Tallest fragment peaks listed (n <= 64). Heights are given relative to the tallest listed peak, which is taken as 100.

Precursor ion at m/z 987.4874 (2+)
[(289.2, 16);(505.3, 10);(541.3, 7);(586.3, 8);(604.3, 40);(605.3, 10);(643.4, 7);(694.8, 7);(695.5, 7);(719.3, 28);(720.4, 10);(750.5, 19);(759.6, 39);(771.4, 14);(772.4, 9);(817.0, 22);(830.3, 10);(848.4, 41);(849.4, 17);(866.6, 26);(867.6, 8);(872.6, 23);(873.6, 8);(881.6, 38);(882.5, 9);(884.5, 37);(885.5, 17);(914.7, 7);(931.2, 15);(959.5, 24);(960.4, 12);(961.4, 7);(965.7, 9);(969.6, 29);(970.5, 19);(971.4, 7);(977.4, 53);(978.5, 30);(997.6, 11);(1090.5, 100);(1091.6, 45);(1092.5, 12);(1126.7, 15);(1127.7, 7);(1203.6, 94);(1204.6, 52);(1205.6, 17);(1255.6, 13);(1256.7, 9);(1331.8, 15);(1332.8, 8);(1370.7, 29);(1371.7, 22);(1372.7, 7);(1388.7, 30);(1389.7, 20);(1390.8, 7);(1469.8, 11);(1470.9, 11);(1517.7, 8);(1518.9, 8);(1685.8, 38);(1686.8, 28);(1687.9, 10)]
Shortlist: {"IVEDEGKLLEEDVTDNR": "99%"}
Theoretical neutral mass: 1972.9589 Da
Error: +0.7 ppm
Intensity explained: 80%
Bond coverage: 14 of 16
Peak annotations: 289.2 y2 | 505.3 y4 | 586.3 b5 | 604.3 y5 | 605.3 y5 13C | 643.4 b6 | 694.8 y12++ | 719.3 y6 | 720.4 y6 13C | 750.5 y13-H2O++ | 759.6 y13++ | 771.4 b7 | 772.4 b7 13C | 817.0 y14++ | 830.3 y7-H2O | 848.4 y7 | 849.4 y7 13C | 872.6 y15-H2O++ | 881.6 y15++ | 884.5 b8 | 885.5 b8 13C | 931.2 y16++ | 959.5 y8-H2O | 977.4 y8 | 997.6 b9 | 1090.5 y9 | 1091.6 y9 13C | 1126.7 b10 | 1127.7 b10 13C | 1203.6 y10 | 1204.6 y10 13C | 1255.6 b11 | 1256.7 b11 13C | 1331.8 y11 | 1332.8 y11 13C | 1370.7 b12 or y12-H2O | 1388.7 y12 | 1389.7 y12 13C | 1469.8 b13 | 1470.9 b13 13C | 1517.7 y13 | 1685.8 b15 | 1686.8 b15 13C

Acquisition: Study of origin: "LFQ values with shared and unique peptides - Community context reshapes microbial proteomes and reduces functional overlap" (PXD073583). The sample: medium: YCFA medium. Digest: trypsin. Fragment ions were generated by CID. Fragment m/z values are accurate only to about 0.5.